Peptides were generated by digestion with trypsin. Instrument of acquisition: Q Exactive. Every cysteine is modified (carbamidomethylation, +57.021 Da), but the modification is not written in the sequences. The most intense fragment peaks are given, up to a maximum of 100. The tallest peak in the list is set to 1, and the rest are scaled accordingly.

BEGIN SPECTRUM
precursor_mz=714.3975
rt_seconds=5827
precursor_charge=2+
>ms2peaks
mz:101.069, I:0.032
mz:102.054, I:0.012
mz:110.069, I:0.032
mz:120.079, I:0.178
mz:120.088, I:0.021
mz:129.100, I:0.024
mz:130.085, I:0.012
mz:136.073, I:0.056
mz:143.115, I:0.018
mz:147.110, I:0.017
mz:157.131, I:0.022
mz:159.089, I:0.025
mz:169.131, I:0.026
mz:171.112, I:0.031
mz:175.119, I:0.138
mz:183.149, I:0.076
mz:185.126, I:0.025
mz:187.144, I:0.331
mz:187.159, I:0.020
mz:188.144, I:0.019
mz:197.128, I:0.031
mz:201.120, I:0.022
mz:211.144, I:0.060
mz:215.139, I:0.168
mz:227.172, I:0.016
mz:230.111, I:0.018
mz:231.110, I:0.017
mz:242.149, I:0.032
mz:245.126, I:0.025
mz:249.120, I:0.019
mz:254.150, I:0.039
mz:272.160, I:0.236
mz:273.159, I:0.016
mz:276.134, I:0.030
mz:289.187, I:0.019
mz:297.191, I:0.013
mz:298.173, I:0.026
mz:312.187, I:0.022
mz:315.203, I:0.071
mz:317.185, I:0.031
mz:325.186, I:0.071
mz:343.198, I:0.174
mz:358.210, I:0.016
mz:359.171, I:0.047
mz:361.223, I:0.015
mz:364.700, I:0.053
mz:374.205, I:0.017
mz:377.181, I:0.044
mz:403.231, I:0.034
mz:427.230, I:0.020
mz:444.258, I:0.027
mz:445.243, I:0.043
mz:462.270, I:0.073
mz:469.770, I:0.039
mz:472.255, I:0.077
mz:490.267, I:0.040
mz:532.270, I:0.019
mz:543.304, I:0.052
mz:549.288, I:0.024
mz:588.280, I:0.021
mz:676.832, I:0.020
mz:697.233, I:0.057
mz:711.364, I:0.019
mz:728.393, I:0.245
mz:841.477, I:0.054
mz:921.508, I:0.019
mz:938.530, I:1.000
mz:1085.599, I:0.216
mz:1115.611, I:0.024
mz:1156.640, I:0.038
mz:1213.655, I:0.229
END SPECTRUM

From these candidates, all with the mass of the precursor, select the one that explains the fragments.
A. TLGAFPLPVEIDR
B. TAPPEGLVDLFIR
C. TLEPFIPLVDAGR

It's A: TLGAFPLPVEIDR. Ion types: b and y; matched: 16 for A, 1 for B and 3 for C.

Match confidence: secure
Peak assignments: 102.054 [imm E], 120.079 [imm F], 171.112 [internal LG], 175.119 [y1], 183.149 [internal PL-CO], 187.144 [a2], 197.128 [b2-H2O], 211.144 [internal PL], 215.139 [b2], 242.149 [internal LGA], 254.150 [b3-H2O], 272.160 [b3], 276.134 [internal GAF], 315.203 [a4], 325.186 [b4-H2O], 343.198 [b4], 358.210 [internal FPL], 364.700 [y6^2], 403.231 [y3], 462.270 [a5], 469.770 [y8^2], 472.255 [b5-H2O], 490.267 [b5], 532.270 [y4], 543.304 [y9^2], 711.364 [y6-NH3], 728.393 [y6], 841.477 [y7], 921.508 [y8-NH3], 938.530 [y8], 1085.599 [y9], 1156.640 [y10], 1213.655 [y11]